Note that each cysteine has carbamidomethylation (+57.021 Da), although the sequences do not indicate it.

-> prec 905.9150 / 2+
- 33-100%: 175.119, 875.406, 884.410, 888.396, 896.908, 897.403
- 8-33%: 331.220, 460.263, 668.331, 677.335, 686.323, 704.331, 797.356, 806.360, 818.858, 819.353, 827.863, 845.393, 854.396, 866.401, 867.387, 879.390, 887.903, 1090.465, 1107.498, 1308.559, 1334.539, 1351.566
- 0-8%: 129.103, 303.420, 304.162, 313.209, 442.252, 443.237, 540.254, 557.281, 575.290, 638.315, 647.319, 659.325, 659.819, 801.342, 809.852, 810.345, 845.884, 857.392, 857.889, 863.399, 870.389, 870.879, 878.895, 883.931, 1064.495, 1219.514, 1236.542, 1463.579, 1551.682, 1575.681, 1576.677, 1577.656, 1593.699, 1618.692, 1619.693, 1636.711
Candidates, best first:
  (carb)-GQGGDAAHRVDEDERR, probability 35%
Fragment assignments: 175.119: y1 | 331.220: y2 | 460.263: y3 | 575.290: y4 | 704.331: y5 | 819.353: y6 | 677.335: y11++ | 1107.498: b11 | 1236.542: b12 | 1351.566: b13 | 1636.711: b15 | 818.858: b15++ | 313.209: y2-H2O | 442.252: y3-H2O | 443.237: y3-NH3 | 557.281: y4-H2O | 686.323: y5-H2O | 668.331: y11-H2O++ | 1090.465: b11-NH3 | 1219.514: b12-NH3 | 1334.539: b13-NH3 | 1463.579: b14-NH3 | 1618.692: b15-H2O | 1619.693: b15-NH3 | 809.852: b15-H2O++ | 810.345: b15-NH3++ | 896.908: p-H2O++ | 897.403: p-NH3++

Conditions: Sample organism: Candidatus Nitrospira inopinata. Protein cleavage by trypsin. The fragmentation method was HCD, and the measurements were made on Q Exactive HF.